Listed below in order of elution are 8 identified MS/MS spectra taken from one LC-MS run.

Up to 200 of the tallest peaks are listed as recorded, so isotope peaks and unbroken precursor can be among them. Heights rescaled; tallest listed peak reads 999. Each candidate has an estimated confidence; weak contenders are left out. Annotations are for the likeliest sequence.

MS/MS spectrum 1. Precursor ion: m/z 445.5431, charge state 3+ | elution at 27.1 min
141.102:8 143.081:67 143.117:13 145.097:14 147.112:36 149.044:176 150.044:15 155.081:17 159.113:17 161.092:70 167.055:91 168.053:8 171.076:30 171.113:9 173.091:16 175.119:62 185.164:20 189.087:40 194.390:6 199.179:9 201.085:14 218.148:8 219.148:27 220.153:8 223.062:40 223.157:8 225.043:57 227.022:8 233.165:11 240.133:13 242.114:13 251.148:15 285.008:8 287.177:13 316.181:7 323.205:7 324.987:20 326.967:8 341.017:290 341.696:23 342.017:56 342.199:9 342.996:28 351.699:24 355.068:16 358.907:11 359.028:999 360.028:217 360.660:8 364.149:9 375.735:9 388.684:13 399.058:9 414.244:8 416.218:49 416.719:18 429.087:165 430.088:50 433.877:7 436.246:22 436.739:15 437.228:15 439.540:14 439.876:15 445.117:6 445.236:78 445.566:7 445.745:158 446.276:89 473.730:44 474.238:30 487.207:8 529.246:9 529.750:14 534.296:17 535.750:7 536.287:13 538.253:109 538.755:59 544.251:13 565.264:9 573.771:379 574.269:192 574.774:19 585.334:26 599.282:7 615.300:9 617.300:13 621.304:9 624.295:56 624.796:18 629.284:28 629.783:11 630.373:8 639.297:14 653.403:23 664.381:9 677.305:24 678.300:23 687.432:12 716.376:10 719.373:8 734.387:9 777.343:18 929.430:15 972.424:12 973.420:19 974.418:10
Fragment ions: 175.119: y(1) +R; 287.177: y(4)²⁺ +RLE; 351.699: y(5)²⁺ +E; 416.218: y(6)²⁺ +E; 473.730: y(7)²⁺ +D; 538.253: y(8)²⁺ +E; 573.771: y(9)²⁺ +A; 624.295: y(10)²⁺ +T; 189.087: b(2) +ST; 929.430: y(7)-NH3; 529.246: y(8)-H2O²⁺; 529.750: y(8)-NH3²⁺; 565.264: y(9)-NH3²⁺; 615.300: y(10)-H2O²⁺; 171.076: b(2)-H2O; 242.114: b(3)-H2O; 161.092: a(2); 439.540: prec-H2O³⁺; 439.876: prec-NH3³⁺; 416.719: y(6)²⁺ isotope; 538.755: y(8)²⁺ isotope; 574.269: y(9)²⁺ isotope; 574.774: y(9)²⁺ 2nd isotope; 624.796: y(10)²⁺ isotope
Assignment: STAEDEERLER
Estimated probability: 99%
Modifications: none | Order taken from the database: R8-E10

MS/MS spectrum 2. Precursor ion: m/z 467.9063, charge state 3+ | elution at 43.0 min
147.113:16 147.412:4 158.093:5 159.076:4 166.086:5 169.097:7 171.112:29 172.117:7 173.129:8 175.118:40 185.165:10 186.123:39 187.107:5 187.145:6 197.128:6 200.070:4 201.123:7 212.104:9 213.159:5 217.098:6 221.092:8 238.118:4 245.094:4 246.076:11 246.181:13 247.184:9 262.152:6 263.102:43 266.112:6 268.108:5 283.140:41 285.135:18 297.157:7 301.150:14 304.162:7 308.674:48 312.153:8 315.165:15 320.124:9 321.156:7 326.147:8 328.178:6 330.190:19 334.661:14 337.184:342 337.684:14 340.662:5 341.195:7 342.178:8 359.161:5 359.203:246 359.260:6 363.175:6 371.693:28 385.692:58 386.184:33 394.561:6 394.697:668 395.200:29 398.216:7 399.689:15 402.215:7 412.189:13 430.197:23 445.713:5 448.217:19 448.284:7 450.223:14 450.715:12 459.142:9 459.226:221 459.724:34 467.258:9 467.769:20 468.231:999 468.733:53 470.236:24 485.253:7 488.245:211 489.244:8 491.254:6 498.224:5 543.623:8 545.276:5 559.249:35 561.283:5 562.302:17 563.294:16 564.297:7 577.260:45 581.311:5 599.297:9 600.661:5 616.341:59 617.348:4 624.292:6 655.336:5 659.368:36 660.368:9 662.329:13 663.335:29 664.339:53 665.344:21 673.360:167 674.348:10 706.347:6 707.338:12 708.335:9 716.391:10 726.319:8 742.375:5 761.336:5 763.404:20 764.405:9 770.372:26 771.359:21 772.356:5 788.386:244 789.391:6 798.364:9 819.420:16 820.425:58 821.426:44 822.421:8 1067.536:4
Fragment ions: 147.113: y(1) +K; 448.284: y(4) +STL; 659.368: y(6) +PN; 330.190: y(6)²⁺; 716.391: y(7) +G; 402.215: y(8)²⁺ +S; 285.135: b(2) +FH; 398.216: b(3) +L; 485.253: b(4) +S; 599.297: b(5) +N; 334.661: b(6)-H2O²⁺; 726.319: b(7)-NH3; 363.175: b(7)-H2O²⁺; 412.189: b(8)-NH3²⁺; 660.368: y(6) isotope
Assignment: FHLSNSGPNSTLK
Estimated probability: 90%
Modifications: none | Order taken from the database: F1-H2, P8-N9, S10-L12

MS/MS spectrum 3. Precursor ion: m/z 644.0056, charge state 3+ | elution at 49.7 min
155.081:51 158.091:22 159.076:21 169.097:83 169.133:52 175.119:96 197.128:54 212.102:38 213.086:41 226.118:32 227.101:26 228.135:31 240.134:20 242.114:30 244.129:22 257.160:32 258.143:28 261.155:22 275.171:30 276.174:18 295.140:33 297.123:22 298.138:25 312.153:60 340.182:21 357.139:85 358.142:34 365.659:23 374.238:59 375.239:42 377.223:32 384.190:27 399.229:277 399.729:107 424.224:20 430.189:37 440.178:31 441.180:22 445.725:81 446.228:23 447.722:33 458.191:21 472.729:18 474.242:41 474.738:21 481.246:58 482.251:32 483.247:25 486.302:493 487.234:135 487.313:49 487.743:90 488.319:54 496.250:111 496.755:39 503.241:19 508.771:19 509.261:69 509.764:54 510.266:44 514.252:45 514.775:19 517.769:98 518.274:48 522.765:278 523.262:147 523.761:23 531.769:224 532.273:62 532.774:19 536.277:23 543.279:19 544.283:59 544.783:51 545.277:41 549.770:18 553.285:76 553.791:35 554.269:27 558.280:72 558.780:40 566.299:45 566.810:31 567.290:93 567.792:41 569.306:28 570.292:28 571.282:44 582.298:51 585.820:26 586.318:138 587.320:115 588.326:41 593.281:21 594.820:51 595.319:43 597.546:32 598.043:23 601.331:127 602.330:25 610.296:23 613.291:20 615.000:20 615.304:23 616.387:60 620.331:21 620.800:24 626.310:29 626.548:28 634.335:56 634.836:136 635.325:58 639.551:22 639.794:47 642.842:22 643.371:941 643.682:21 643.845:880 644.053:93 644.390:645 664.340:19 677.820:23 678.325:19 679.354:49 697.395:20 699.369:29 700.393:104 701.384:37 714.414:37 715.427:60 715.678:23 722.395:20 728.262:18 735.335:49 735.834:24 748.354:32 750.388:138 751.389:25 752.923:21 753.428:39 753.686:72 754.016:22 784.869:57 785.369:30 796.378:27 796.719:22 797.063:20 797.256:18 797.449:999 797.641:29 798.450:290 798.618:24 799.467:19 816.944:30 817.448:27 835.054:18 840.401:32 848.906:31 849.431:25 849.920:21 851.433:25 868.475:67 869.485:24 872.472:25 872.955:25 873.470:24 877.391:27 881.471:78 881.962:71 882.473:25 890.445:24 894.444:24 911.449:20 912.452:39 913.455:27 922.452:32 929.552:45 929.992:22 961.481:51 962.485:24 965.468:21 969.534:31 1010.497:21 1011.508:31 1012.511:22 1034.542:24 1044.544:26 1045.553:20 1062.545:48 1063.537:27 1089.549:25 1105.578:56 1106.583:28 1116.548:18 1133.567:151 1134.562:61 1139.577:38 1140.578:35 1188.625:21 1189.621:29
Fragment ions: 175.119: y(1) +R; 486.302: y(4) +PTL; 601.331: y(5) +D; 700.393: y(6) +V; 797.449: y(7) +P; 399.229: y(7)²⁺; 969.534: y(9) +TA; 816.944: y(15)²⁺; 881.471: y(16)²⁺ +E; 929.992: y(17)²⁺ +P; 620.331: y(17)³⁺; 169.097: b(2) +AP; 298.138: b(3) +E; 582.298: b(5) +QR; 679.354: b(6) +P; 340.182: b(6)²⁺; 750.388: b(7) +A; 424.224: b(8)²⁺ +P; 961.481: b(9) +N; 481.246: b(9)²⁺; 531.769: b(10)²⁺ +T; 1133.567: b(11) +A; 567.290: b(11)²⁺; 158.091: y(1)-NH3; 872.955: y(16)-NH3²⁺; 472.729: b(9)-NH3²⁺; 522.765: b(10)-H2O²⁺; 1116.548: b(11)-NH3; 558.280: b(11)-H2O²⁺; 722.395: a(7); 1105.578: a(11); 169.133: int. PV-CO; 197.128: int. PV; 212.102: int. PN; 213.086: int. DP; 227.101: int. PE; 312.153: int. PVD; 384.190: int. APNT; 399.729: y(7)²⁺ isotope; 523.262: b(10)-H2O²⁺ isotope; 523.761: b(10)-H2O²⁺ 2nd isotope; 532.273: b(10)²⁺ isotope; 532.774: b(10)²⁺ 2nd isotope; 558.780: b(11)-H2O²⁺ isotope; 567.792: b(11)²⁺ isotope; 602.330: y(5) isotope; 751.389: b(7) isotope; 798.450: y(7) isotope; 817.448: y(15)²⁺ isotope; 962.485: b(9) isotope; 1106.583: a(11) isotope; 1134.562: b(11) isotope
Assignment: APEQRPAPNTAPVDPTLR
Estimated probability: 99%
Modifications: none | Order taken from the database: Q4-R5, P15-L17

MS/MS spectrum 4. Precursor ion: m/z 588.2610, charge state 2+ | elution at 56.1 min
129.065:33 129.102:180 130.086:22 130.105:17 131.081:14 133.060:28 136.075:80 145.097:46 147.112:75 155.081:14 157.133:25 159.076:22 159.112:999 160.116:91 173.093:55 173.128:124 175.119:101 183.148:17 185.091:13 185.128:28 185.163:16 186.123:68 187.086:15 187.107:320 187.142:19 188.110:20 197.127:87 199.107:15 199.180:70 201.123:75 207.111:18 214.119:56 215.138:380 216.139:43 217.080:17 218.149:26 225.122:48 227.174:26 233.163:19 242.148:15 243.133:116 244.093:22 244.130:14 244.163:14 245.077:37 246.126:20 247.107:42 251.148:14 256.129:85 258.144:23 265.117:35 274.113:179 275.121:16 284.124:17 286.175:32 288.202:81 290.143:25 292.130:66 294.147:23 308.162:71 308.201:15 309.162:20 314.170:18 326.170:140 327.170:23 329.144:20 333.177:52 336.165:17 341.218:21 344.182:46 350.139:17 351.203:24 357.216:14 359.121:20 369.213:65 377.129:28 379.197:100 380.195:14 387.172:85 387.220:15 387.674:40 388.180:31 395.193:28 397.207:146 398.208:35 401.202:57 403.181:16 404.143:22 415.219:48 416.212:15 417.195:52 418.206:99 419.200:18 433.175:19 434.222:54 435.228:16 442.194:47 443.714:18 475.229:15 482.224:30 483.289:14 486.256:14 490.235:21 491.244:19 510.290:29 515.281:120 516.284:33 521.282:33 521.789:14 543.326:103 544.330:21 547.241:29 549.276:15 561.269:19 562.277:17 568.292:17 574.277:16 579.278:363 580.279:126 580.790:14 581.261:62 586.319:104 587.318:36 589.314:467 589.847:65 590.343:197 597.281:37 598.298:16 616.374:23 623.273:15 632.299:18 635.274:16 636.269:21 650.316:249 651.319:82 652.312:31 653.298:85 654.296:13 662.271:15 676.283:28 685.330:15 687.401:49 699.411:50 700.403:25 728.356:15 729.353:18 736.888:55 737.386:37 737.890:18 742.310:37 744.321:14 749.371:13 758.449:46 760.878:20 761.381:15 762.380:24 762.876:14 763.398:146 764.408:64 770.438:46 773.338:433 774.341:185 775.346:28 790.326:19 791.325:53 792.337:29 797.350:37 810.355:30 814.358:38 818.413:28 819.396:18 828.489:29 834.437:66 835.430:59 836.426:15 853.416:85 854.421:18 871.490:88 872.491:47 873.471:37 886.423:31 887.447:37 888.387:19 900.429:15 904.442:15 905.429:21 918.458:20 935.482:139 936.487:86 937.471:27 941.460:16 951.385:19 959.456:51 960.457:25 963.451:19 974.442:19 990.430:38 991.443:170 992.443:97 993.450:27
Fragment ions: 175.119: y(1) +R; 290.143: y(2) +D; 418.206: y(3) +Q; 547.241: y(4) +E; 951.385: y(8); 225.122: b(2) +(pyro)-QL; 326.170: b(3) +T; 207.111: b(2)-H2O; 308.162: b(3)-H2O; 197.127: a(2)
Assignment: (pyro)-QLTESSEQDR
Estimated probability: 90%
Modifications: cyclisation to pyroglutamate on the N-terminus | Order taken from the database: Q1-L2, E4-S6

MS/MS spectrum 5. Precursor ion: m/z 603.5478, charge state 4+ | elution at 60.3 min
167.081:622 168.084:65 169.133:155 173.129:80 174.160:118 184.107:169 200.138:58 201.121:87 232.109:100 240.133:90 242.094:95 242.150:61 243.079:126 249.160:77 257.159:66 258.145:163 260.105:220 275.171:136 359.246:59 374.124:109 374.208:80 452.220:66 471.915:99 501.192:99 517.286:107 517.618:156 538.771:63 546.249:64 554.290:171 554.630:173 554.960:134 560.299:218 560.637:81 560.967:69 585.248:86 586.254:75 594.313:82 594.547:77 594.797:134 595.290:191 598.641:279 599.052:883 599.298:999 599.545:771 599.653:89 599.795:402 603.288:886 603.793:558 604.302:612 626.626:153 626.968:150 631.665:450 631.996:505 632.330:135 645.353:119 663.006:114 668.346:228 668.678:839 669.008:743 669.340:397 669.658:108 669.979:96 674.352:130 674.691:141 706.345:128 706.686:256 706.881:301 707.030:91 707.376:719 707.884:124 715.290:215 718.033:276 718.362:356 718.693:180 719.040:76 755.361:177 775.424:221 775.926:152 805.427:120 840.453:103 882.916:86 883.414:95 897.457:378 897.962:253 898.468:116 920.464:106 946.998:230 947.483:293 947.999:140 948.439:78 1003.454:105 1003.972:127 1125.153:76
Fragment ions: 275.171: y(2) +QK; 645.353: y(5) +EQL; 775.424: y(13)²⁺; 517.286: y(13)³⁺; 560.299: y(14)³⁺ +E; 897.457: y(15)²⁺ +D; 598.641: y(15)³⁺; 946.998: y(16)²⁺ +V; 631.665: y(16)³⁺; 674.352: y(17)³⁺ +Q; 718.033: y(18)³⁺ +M; 538.771: y(18)⁴⁺; 260.105: b(2) +QM; 948.439: b(16)²⁺; 257.159: y(2)-H2O; 258.145: y(2)-NH3; 242.094: b(2)-H2O; 243.079: b(2)-NH3; 374.124: b(3)-NH3; 501.192: b(4)-H2O; 715.290: b(6)-H2O; 1003.454: b(17)-H2O²⁺; 232.109: a(2); 599.052: prec-H2O⁴⁺; 599.298: prec-NH3⁴⁺; 242.150: int. QL; 517.618: y(13)³⁺ isotope; 560.637: y(14)³⁺ isotope; 560.967: y(14)³⁺ 2nd isotope; 599.545: prec-NH3⁴⁺ isotope; 599.795: prec-NH3⁴⁺ 2nd isotope; 631.996: y(16)³⁺ isotope; 632.330: y(16)³⁺ 2nd isotope; 674.691: y(17)³⁺ isotope; 718.362: y(18)³⁺ isotope; 718.693: y(18)³⁺ 2nd isotope; 775.926: y(13)²⁺ isotope; 897.962: y(15)²⁺ isotope; 898.468: y(15)²⁺ 2nd isotope
Assignment: QMMQVDEHARPQTTLEQLQK
Estimated probability: 90%
Modifications: none | Order taken from the database: Q1-M2, H8-L15, Q17-L18, Q19-K20

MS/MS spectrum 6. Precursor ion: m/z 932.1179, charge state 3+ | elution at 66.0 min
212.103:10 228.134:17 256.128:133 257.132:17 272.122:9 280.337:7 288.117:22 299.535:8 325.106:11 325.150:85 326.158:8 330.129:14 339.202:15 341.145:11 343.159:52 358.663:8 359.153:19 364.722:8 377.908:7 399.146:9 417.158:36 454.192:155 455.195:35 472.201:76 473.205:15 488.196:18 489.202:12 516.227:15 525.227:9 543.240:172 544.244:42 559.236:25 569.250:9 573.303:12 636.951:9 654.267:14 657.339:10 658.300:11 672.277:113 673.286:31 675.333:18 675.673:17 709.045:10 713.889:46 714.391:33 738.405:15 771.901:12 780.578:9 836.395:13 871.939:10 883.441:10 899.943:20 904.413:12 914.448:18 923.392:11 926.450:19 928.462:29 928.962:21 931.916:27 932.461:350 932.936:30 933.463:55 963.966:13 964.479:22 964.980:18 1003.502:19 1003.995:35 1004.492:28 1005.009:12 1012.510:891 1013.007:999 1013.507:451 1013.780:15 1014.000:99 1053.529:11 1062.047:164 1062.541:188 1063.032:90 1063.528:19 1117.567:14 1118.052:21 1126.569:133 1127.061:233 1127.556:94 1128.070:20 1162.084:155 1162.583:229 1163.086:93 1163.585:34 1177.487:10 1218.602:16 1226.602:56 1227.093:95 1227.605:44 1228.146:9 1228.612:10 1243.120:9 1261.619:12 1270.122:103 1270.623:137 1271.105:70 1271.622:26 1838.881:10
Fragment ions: 713.889: y(13)²⁺; 899.943: y(17)²⁺; 928.462: y(18)²⁺ +G; 963.966: y(19)²⁺ +A; 1012.510: y(20)²⁺ +P; 1062.047: y(21)²⁺ +V; 1126.569: y(22)²⁺ +E; 1162.084: y(23)²⁺ +A; 1226.602: y(24)²⁺ +E; 1270.122: y(25)²⁺ +S; 256.128: b(3) +(ac)-AAA; 343.159: b(4) +S; 472.201: b(5) +E; 543.240: b(6) +A; 672.277: b(7) +E; 1838.881: y(18)-NH3; 1003.502: y(20)-H2O²⁺; 1003.995: y(20)-NH3²⁺; 1053.529: y(21)-NH3²⁺; 1117.567: y(22)-H2O²⁺; 1118.052: y(22)-NH3²⁺; 1261.619: y(25)-NH3²⁺; 325.150: b(4)-H2O; 454.192: b(5)-H2O; 525.227: b(6)-H2O; 654.267: b(7)-H2O; 228.134: a(3); 926.450: prec-NH3³⁺; 272.122: int. AAE; 288.117: int. ASE; 330.129: int. EAE; 359.153: int. AASE; 417.158: int. SEAE; 257.132: b(3) isotope; 455.195: b(5)-H2O isotope; 473.205: b(5) isotope; 544.244: b(6) isotope; 673.286: b(7) isotope; 714.391: y(13)²⁺ isotope; 928.962: y(18)²⁺ isotope; 1004.492: y(20)-NH3²⁺ isotope; 1013.007: y(20)²⁺ isotope; 1013.507: y(20)²⁺ 2nd isotope; 1014.000: y(20)²⁺ 3rd isotope; 1062.541: y(21)²⁺ isotope; 1127.061: y(22)²⁺ isotope; 1127.556: y(22)²⁺ 2nd isotope; 1162.583: y(23)²⁺ isotope; 1163.086: y(23)²⁺ 2nd isotope; 1163.585: y(23)²⁺ 3rd isotope; 1227.093: y(24)²⁺ isotope; 1270.623: y(25)²⁺ isotope
Assignment: (ac)-AAASEAEVPAGGAEDRPSAAEELAAQKR
Estimated probability: 90%
Modifications: acetylation on the N-terminus | Order taken from the database: A1-A3, G12-D15, R16-R28

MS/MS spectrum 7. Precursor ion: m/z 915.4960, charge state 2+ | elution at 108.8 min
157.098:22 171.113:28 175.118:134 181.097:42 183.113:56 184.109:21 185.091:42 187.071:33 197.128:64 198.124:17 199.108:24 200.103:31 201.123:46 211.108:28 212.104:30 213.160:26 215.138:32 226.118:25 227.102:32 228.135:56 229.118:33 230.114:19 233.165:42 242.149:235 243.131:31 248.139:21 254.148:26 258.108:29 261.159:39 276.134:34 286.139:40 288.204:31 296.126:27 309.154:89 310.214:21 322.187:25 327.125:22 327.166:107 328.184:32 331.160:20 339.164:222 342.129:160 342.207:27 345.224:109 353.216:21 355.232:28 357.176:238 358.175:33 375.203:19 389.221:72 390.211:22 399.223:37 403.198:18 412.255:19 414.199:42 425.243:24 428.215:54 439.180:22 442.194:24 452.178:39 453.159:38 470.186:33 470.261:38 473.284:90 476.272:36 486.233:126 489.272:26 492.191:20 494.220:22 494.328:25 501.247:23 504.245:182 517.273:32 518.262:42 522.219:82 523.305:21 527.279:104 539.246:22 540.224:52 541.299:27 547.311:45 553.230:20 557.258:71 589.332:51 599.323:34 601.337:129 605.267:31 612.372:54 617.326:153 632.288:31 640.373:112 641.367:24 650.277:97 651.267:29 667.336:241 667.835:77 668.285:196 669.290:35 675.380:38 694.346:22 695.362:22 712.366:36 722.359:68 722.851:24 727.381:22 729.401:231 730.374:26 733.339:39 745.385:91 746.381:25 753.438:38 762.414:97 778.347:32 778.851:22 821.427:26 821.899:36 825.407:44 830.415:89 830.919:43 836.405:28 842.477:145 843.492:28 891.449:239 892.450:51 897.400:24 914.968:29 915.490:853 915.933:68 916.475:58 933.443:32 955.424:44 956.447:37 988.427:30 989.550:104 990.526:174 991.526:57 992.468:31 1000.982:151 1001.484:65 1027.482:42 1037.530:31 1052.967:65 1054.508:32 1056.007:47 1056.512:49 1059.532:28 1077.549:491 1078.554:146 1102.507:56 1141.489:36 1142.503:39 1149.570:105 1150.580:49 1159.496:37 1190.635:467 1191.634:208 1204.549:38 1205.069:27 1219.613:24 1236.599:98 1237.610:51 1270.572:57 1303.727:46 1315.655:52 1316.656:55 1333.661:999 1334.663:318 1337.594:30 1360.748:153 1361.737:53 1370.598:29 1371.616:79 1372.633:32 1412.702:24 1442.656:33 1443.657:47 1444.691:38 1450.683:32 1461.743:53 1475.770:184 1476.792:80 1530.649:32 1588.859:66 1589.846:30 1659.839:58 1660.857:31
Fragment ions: 175.118: y(1) +R; 288.204: y(2) +I; 547.311: y(5) +AST; 675.380: y(6) +Q; 762.414: y(7) +S; 891.449: y(8) +E; 990.526: y(9) +V; 1077.549: y(10) +S; 1190.635: y(11) +L; 1303.727: y(12) +I; 1360.748: y(13) +G; 1475.770: y(14) +D; 1588.859: y(15) +L; 242.149: b(3) +AAV; 355.232: b(4) +L; 470.261: b(5) +D; 527.279: b(6) +G; 640.373: b(7) +I; 753.438: b(8) +L; 745.385: y(7)-NH3; 1059.532: y(10)-H2O; 612.372: a(7); 286.139: int. LDG; 328.184: int. VLD; 399.223: int. AVLD; 892.450: y(8) isotope; 991.526: y(9) isotope; 1078.554: y(10) isotope; 1191.634: y(11) isotope
Assignment: AAVLDGILSVESQASTIR
Estimated probability: 99%
Modifications: none | Order taken from the database: A1-V3, A14-T16
Probably co-isolated: EVQFLQPEDPTQPSC(cam)FLQQQGLR [z=3] - 229.118: b(2); 345.224: y(3); 357.176: b(3); 473.284: y(4); 504.245: b(4); 601.337: y(5); 617.326: b(5); 729.401: y(6); 989.550: y(8); 1333.661: y(11)

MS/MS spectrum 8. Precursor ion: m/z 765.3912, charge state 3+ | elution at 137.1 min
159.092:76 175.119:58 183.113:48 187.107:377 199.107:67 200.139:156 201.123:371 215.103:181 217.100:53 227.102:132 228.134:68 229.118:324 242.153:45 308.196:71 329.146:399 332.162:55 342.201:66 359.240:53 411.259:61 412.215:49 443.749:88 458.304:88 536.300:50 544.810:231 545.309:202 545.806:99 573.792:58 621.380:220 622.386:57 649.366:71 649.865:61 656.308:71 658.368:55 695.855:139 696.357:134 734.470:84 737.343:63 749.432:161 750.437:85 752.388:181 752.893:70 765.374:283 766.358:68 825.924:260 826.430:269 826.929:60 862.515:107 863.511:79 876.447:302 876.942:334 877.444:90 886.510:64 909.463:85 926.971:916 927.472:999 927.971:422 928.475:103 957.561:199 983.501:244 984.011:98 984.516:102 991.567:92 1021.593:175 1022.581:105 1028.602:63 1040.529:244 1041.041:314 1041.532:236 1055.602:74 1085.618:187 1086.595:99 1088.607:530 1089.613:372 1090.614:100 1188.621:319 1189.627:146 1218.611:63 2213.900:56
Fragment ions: 175.119: y(1) +R; 443.749: y(8)²⁺; 573.792: y(10)²⁺ +ME; 695.855: y(12)²⁺ +ML; 752.388: y(13)²⁺ +L; 825.924: y(14)²⁺ +F; 876.447: y(15)²⁺ +T; 926.971: y(16)²⁺ +T; 983.501: y(17)²⁺ +I; 1040.529: y(18)²⁺ +N; 215.103: b(2) +DV; 329.146: b(3) +N; 187.107: a(2); 200.139: int. NI-CO; 228.134: int. NI; 696.357: y(12)²⁺ isotope; 752.893: y(13)²⁺ isotope; 826.430: y(14)²⁺ isotope; 826.929: y(14)²⁺ 2nd isotope; 876.942: y(15)²⁺ isotope; 877.444: y(15)²⁺ 2nd isotope; 927.472: y(16)²⁺ isotope; 927.971: y(16)²⁺ 2nd isotope; 928.475: y(16)²⁺ 3rd isotope; 984.011: y(17)²⁺ isotope; 984.516: y(17)²⁺ 2nd isotope
Assignment: DVNITTFLMLMEGLRPSNSR
Estimated probability: 99%
Modifications: none | Order taken from the database: D1-V2, M9-L10, M11-E12, G13-S19

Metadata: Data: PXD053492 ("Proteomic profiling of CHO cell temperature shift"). Organism of origin: Cricetulus griseus. Sample details: strain: CHO-K1 (monoclonal antibody producing); material: cells; medium: SFM-II; treatment: temperature shift to 31 °C. The proteins underwent trypsin digestion. Setup: Orbitrap Eclipse, HCD.